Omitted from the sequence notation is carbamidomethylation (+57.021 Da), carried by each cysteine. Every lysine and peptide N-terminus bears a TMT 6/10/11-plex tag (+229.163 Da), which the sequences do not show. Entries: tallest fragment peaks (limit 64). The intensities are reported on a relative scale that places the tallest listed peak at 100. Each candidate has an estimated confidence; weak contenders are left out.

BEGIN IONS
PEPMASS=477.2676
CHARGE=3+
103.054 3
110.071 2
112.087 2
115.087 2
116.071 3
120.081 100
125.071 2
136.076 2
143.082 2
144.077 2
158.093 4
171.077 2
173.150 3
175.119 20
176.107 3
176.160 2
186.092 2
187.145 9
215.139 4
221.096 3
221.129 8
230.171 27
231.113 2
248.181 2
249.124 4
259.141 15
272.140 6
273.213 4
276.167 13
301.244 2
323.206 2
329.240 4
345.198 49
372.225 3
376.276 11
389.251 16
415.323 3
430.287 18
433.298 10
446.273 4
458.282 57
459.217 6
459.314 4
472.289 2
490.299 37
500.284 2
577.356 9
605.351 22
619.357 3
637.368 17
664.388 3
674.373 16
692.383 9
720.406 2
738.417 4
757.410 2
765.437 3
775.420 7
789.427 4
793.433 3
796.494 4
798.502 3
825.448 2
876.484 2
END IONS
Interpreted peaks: 175.119 is y1+; 276.167 is y2+; 389.251 is y3+; 490.299 is y4+; 637.368 is y5+; 738.417 is y6+; 825.448 is y7+; 345.198 is b1+; 458.282 is b2+; 605.351 is b3+; 692.383 is b4+; 793.433 is b5+; 158.093 is y1-NH3+; 259.141 is y2-NH3+; 372.225 is y3-NH3+; 472.289 is y4-H2O+; 619.357 is y5-H2O+; 720.406 is y6-H2O+; 674.373 is b4-H2O+; 775.420 is b5-H2O+; 430.287 is a2+; 577.356 is a3+; 664.388 is a4+; 765.437 is a5+; 187.145 is int(TI-CO); 215.139 is int(TI); 221.129 is int(TF-CO); 231.113 is int(TF-H2O); 249.124 is int(TF); 112.087 is immonium R-NH3; 120.081 is immonium F; 230.171 is tag ion
Ranked matches:
1. DLFSTFTITR	99%
Modified residues: only the fixed ones
Protein's organism: Homo sapiens
Order not fixed by the main ion series: none

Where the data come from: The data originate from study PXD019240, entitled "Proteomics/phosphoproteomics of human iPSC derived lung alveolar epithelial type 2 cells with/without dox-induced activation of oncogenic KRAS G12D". The biological source of the sample is Homo sapiens. Enzyme used for proteolysis: trypsin. The instrument in this experiment was Q Exactive HF-X. Fragment peaks have been charge-reduced to 1+ wherever their charge could be determined.